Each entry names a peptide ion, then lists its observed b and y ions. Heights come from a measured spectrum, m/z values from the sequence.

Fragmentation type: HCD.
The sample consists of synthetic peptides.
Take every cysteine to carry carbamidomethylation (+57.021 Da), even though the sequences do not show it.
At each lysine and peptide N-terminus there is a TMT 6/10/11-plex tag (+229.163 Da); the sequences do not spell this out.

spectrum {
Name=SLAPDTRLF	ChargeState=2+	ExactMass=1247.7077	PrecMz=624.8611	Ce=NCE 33
Product m/z    RA             annotation
============================================
279.170        4              y2
317.202        7              b1
430.286        8              b2
485.780        16             b7^2
501.323        21             b3
536.319        100            y4
542.322        5              b8^2
713.403        78             b5
748.399        6              y6
814.451        2              b6
819.436        4              y7
932.520        3              y8
}

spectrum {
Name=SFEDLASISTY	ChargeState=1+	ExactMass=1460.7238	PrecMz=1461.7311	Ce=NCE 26
Product m/z    RA             annotation
============================================
317.202        8              b1
464.271        8              b2
593.313        23             b3
708.340        100            b4
821.424        58             b5
892.461        90             b6
979.493        74             b7
1092.578       61             b8
1179.609       29             b9
1280.657       10             b10
}

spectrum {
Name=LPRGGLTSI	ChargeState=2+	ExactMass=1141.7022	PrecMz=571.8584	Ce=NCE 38
Product m/z    RA             annotation
============================================
132.102        34             y1
219.134        79             y2
320.182        12             y3
327.218        5              b4^2
343.254        100            b1
355.729        9              b5^2
412.271        13             b6^2
462.795        36             b7^2
506.311        56             b8^2
547.309        5              y6
596.408        5              b3
710.451        3              b5
800.462        81             y8
823.535        5              b6
924.583        7              b7
1011.615       3              b8
}

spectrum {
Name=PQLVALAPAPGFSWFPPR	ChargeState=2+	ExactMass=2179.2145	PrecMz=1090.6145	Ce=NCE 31
Product m/z    RA             annotation
============================================
175.119        5              y1
369.224        10             y3
455.282        16             b2
568.366        32             b3
667.434        36             b4
738.471        40             b5
789.404        2              y6
851.555        49             b6
922.592        73             b7
1161.584       4              y10
1258.637       100            y11
1329.674       53             y12
1442.758       26             y13
1513.795       52             y14
1612.863       27             y15
1725.948       9              y16
1812.005       5              b15
1854.006       4              y17
}

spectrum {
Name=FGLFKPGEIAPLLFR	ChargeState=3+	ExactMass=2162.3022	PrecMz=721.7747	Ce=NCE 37
Product m/z    RA             annotation
============================================
175.119        43             y1
322.187        7              y2
377.239        19             b1
434.260        13             b2
435.271        4              y3
526.339        85             b5^2
547.344        20             b3
548.355        6              y4
603.376        7              b7^2
645.408        20             y5
667.897        54             b8^2
694.413        18             b4
716.445        21             y6
724.439        38             b9^2
735.456        20             y11^2
759.958        81             b10^2
808.484        11             b11^2
808.990        23             y12^2
829.529        21             y7
865.026        37             b12^2
865.532        35             y13^2
894.043        29             y14^2
921.568        13             b13^2
958.572        9              y8
995.103        11             b14^2
1015.594       11             y9
1051.670       4              b5
1112.646       100            y10
1469.904       3              y11
1518.908       2              b10
1616.973       3              y12
}

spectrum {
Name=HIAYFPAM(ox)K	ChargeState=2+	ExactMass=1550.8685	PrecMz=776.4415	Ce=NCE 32
Product m/z    RA             annotation
============================================
367.229        100            b1
376.276        21             y1
480.313        74             b2
523.311        4              y2
551.350        60             b3
691.401        50             y4
714.414        53             b4
838.469        18             y5
861.482        52             b5
1001.533       14             y6
1029.572       3              b7
1072.570       21             y7
1185.654       13             y8
}

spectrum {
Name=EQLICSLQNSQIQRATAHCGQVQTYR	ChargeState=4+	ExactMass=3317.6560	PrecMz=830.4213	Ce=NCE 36
Product m/z    RA             annotation
============================================
175.119        32             y1
359.213        12             b1
439.230        8              y3
487.271        47             b2
567.289        13             y4
574.767        8              y9^2
600.355        100            b3
666.357        12             y5
713.440        75             b4
787.061        9              y20^3
794.416        44             y6
838.408        18             y14^2
851.437        52             y7
873.470        32             b5
894.950        24             y15^2
958.979        14             y16^2
960.502        54             b6
964.515        12             b14^2
1002.495       32             y17^2
1011.468       46             y8
1050.557       26             b16^2
1059.516       73             y18^2
1073.586       20             b7
1086.076       25             b17^2
1123.546       51             y19^2
1148.527       13             y9
1180.088       10             y20^2
1219.564       10             y10
1223.604       18             y21^2
1303.619       16             y22^2
}

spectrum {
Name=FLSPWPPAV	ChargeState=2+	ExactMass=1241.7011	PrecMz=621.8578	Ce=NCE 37
Product m/z    RA             annotation
============================================
189.123        4              y2
286.176        41             y3
377.239        19             b1
383.229        100            y4
490.323        23             b2
577.355        62             b3
674.407        5              b4
860.487        36             b5
}

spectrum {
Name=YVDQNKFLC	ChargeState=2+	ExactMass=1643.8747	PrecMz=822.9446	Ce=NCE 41
Product m/z    RA             annotation
============================================
179.048        8              y1
292.133        3              y2
393.234        67             b1
492.302        26             b2
603.848        26             b6^2
607.329        100            b3
677.382        15             b7^2
733.924        6              b8^2
735.387        21             b4
796.459        16             y4
849.430        34             b5
910.502        11             y5
1038.560       14             y6
1153.587       12             y7
1252.656       7              y8
}

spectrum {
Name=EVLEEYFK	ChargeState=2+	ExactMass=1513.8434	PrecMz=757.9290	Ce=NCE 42
Product m/z    RA             annotation
============================================
359.213        100            b1
376.276        35             y1
458.281        50             b2
523.344        23             y2
529.292        1              y6^2
571.365        25             b3
686.407        15             y3
700.408        27             b4
815.450        7              y4
829.450        25             b5
944.493        6              y5
992.514        8              b6
1057.577       5              y6
1139.582       2              b7
1156.645       3              y7
}

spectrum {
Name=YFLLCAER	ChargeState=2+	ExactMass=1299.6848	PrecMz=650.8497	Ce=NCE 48
Product m/z    RA             annotation
============================================
175.119        100            y1
268.118        2              y4^2
304.162        8              y2
375.199        10             y3
393.234        66             b1
535.229        6              y4
540.302        67             b2
648.313        5              y5
653.386        46             b3
761.397        4              y6
766.470        12             b4
908.466        5              y7
926.501        2              b5
}

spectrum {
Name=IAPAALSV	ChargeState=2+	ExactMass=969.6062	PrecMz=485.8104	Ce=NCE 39
Product m/z    RA             annotation
============================================
118.086        16             y1
205.118        44             y2
343.254        27             b1
414.291        60             b2
511.344        4              b3
582.381        74             b4
653.418        100            b5
766.502        7              b6
}

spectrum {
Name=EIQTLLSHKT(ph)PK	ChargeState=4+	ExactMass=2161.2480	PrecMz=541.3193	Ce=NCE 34
Product m/z    RA             annotation
============================================
359.213        7              b1
376.276        30             y1
383.558        11             y5^3
412.569        10             y6^3
472.297        24             b2
473.328        100            y2
503.645        20             b9^3
506.304        14             y4^2
563.983        11             b10^3
564.327        13             y10^3
574.833        7              y5^2
600.355        24             b3
618.349        21             y6^2
674.891        14             y7^2
701.403        47             b4
814.487        20             b5
927.571        10             b6
1014.603       4              b7
}